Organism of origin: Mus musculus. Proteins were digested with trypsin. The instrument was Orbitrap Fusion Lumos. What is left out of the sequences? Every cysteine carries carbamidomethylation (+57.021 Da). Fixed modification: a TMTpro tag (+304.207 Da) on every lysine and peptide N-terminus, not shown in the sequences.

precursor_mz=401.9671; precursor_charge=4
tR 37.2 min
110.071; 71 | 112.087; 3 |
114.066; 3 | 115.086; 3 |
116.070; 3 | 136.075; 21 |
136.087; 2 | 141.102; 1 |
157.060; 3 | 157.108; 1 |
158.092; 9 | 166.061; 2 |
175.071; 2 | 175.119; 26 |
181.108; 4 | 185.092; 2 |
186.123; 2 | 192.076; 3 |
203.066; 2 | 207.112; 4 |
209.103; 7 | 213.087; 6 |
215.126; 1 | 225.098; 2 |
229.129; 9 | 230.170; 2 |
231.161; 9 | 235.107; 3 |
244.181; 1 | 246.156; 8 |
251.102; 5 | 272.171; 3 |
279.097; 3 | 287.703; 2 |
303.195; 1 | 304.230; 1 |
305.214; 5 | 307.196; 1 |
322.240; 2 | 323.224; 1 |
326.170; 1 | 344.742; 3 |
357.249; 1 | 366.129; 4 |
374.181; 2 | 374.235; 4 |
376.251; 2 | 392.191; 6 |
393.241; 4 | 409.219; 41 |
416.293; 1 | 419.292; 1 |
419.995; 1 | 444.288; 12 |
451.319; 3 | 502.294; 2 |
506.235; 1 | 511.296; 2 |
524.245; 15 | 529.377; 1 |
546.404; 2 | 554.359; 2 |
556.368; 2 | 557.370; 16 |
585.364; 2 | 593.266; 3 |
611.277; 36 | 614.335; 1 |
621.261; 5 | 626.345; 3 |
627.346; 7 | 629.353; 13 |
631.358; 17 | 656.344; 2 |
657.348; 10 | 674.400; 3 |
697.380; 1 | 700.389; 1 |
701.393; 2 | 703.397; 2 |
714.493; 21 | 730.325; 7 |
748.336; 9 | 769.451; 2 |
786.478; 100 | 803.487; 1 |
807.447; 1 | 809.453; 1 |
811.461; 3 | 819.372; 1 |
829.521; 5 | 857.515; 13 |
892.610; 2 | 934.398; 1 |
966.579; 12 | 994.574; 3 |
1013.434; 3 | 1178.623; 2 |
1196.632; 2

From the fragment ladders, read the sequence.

The 4+ precursor ion, m/z 401.9671, has neutral mass 1603.839 Da.

Starting from water plus a proton (19.018), the y series reads from the C-terminus:
y1 175.119: +156.101 = R
y2 246.156: +71.037 = A
y3 409.219: +163.063 = Y
y4 524.245: +115.026 = D
y5 611.277: +87.032 = S
y6 748.336: +137.059 = H
y7 819.372: +71.036 = A
y8 934.398: +115.026 = D
Last y ion to MH+: 670.45 = a gap of unknown composition

b ions read from the N-terminal end; the starting point is a proton (1.007):
b? 786.478: +785.471 = a gap of unknown composition
b? 857.515: +71.037 = A
b? 994.574: +137.059 = H
b? 1196.632: +202.058 = a mass that would fit A + M, or D + S
Gap from the last b ion to MH+ - H2O: 390.20 = a gap of unknown composition

Together the steps give [670.45]DAHSDYAR, with each open stretch written as its mass.

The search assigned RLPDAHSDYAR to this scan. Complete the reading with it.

The gap of 670.45 is [+304.2071]-RLP, calculated 670.445.
Whole peptide: calculated 1603.839 Da, measured 1603.839.

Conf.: 99%
Annotation:
m/z 786.478: b(4)
m/z 110.071: imm. H
m/z 409.219: y(3)
m/z 611.277: y(5)
m/z 175.119: y(1)
m/z 136.075: imm. Y
m/z 557.370: b(2)-NH3
m/z 524.245: y(4)
m/z 857.515: b(5)
m/z 966.579: a(6)
m/z 229.129: y(2)-NH3
m/z 231.161: b(1)++
m/z 158.092: y(1)-NH3
m/z 748.336: y(6)
m/z 246.156: y(2)
m/z 730.325: y(6)-H2O
m/z 209.103: int. AH
m/z 213.087: int. PD
m/z 392.191: y(3)-NH3
m/z 251.102: int. DY-CO
m/z 305.214: whole tag
m/z 829.521: a(5)
m/z 207.112: int. YA-CO
m/z 181.108: int. AH-CO
m/z 366.129: int. SDY
m/z 1013.434: y(9)-H2O
m/z 593.266: y(5)-H2O
m/z 235.107: int. YA
m/z 279.097: int. DY
m/z 112.087: imm. R-NH3
m/z 994.574: b(6)
m/z 546.404: a(2)
m/z 769.451: b(4)-NH3
m/z 287.703: b(2)++
m/z 1178.623: b(8)-H2O
m/z 1196.632: b(8)
m/z 203.066: int. SD
m/z 175.071: int. SD-CO
m/z 225.098: int. HS
m/z 185.092: int. PD-CO
m/z 819.372: y(7)
m/z 157.108: y(1)-H2O
m/z 934.398: y(8)
m/z 326.170: int. LPD
m/z 506.235: y(4)-H2O